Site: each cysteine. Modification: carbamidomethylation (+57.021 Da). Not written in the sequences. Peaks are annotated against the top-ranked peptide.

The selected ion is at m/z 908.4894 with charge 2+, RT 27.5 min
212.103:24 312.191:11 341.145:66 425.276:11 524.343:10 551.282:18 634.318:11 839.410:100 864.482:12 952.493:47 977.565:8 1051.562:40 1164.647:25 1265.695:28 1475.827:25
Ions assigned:
m/z 839.410: y8
m/z 952.493: y9 +I
m/z 1051.562: y10 +V
m/z 1164.647: y11 +L
m/z 1265.695: y12 +T
m/z 1475.827: y14 +PI
m/z 212.103: b2 +PN
m/z 341.145: b3 +E
m/z 551.282: b5 +PI
m/z 864.482: b8 +TLV
m/z 977.565: b9 +I
m/z 634.318: b6-H2O
m/z 312.191: internal PIT
m/z 425.276: internal PITL
m/z 524.343: internal PITLV
Ranked matches: {"PNEPITLVIPASNHGTR": "90%"}
Molecular formula: C79H130N24O25
Calculated monoisotopic mass: 1814.9639 Da
Intensity explained: 100%
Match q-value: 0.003
Observed mass: 1814.964 Da
Peptide ends: one end was not made by the enzyme
Stretches of unproven order: P1-N2, P4-I5, P10-R17

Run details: Conditions of this sample: material: biological traces on historical clothing; extract: SDS-PAGE single band, trypsin digest. The protein sample was treated with trypsin for digestion. The mass spectrometer was Orbitrap Astral.